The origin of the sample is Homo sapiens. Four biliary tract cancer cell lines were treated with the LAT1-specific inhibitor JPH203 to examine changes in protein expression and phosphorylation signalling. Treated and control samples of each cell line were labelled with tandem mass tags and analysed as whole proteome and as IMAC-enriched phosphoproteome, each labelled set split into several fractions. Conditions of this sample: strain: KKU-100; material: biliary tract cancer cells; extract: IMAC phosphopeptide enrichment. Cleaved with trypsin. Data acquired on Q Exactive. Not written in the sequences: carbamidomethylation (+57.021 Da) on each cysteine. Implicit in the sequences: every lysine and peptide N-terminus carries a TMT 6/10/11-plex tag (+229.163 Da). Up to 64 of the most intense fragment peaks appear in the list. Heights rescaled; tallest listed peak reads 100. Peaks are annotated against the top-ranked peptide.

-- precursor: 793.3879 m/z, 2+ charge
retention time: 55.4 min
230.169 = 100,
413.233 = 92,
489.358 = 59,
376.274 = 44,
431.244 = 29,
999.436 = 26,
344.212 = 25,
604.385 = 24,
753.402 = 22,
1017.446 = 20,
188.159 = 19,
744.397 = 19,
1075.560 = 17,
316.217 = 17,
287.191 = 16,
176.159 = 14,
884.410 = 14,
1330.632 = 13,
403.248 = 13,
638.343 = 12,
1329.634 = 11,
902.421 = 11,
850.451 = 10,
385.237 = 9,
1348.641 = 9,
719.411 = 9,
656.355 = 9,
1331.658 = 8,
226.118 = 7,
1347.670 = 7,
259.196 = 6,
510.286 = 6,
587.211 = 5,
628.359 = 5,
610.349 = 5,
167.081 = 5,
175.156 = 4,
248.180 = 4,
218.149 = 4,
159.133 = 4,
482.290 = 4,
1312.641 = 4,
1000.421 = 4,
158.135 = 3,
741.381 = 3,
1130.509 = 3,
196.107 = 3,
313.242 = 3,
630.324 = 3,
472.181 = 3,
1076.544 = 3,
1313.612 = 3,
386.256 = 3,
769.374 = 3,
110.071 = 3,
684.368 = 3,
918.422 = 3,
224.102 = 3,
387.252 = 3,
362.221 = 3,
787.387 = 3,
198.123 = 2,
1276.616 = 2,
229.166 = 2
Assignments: 376.274 = y1 +K | 489.358 = y2 +I | 604.385 = y3 +D | 719.411 = y4 +D | 850.451 = y5 +M | 1075.560 = y7 +PQ | 287.191 = b1 +G | 344.212 = b2 +G | 413.233 = b3-H3PO4 | 510.286 = b4-H3PO4 | 638.343 = b5-H3PO4 | 884.410 = b7-H3PO4 | 999.436 = b8-H3PO4 | 259.196 = a1 | 316.217 = a2 | 744.397 = precursor-H3PO4^2+ | 198.123 = internal-PQ-CO | 226.118 = internal-PQ | 472.181 = internal-PQMD | 587.211 = internal-PQMDD | 230.169 = tag ion
Top hit: GGS[Phospho]PQMDDIK
Posterior probability: 99%
Mods: phosphorylation on S3
Formula: C58[13C]8H111N14[15N]2O24PS
Monoisotopic mass: 1584.7625 Da
Matched intensity: 64%
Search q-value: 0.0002
Protein: Translation initiation factor eIF2B subunit epsilon (EIF2B5, Q13144)
Location: 542-551
Residues the ladder does not order: P4-Q5